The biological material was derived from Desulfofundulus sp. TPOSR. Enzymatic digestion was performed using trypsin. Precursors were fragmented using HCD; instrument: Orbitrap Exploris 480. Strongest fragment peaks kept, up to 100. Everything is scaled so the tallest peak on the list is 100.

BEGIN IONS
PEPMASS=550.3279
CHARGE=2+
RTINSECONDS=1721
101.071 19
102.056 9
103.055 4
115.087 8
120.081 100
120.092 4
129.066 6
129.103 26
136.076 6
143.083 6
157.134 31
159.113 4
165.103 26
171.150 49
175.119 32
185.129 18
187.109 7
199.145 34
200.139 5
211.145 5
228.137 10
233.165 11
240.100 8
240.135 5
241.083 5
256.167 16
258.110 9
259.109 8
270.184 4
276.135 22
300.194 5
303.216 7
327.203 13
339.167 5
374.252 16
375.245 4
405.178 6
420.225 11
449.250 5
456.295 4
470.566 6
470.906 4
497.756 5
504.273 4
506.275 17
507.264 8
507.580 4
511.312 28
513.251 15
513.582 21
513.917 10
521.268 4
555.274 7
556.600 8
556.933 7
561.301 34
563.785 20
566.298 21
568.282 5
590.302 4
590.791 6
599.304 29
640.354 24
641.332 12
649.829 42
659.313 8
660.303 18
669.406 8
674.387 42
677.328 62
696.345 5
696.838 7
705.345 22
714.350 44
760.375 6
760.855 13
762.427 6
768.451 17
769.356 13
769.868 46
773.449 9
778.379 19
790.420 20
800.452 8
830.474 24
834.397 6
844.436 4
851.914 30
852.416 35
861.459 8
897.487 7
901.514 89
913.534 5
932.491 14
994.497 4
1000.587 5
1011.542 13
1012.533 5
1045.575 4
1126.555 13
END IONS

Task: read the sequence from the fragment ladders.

Neutral precursor mass: 1098.641 Da, from m/z 550.3279 at charge 2+.

y ladder (C-terminus first), start = water + proton (19.018):
y1 175.119: +156.101 = R
y? 504.273: +329.154 = an unassigned stretch
y? 561.301: +57.028 = G
y? 674.387: +113.086 = L/I
y? 773.449: +99.062 = V
y? 830.474: +57.025 = G
y? 901.514: +71.040 = A
y? 1000.587: +99.073 = V
Last y -> MH+ (whole peptide): 99.06 = V

The b ions, taken from the N-terminus, build up from a proton (1.007):
b2 199.145: +198.138 = a gap consistent with V + V
b3 270.184: +71.039 = A
b4 327.203: +57.019 = G

Putting the steps together: VVAGVLG<gap 329.154>R. This is not a full sequence. I and L are not distinguished.

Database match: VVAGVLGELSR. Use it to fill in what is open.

329.154 Da is ELS, whose residues add up to 329.159.
Peptide mass: 1098.640 Da (calculated).

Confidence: confident
Marked peaks:
y1	175.12
y4	504.27
y5	561.30
y6	674.39
y7	773.45
y8	830.47
y9	901.51
y10	1000.59
b2	199.15
b3	270.18
b4	327.20
a2	171.15
internal VAG	228.14
imm. E	102.06
Probable co-eluting peptide: KAGYEQIAAIFQETADNEKEHAKR (5+, m/z 550.28): b2 200.14, y2 303.22, y3 374.25, b4 420.23, y4 511.31, y5 640.35, b6 677.33, y6 768.45, y7 897.49, b9 932.49, y8 1011.54, b10 1045.58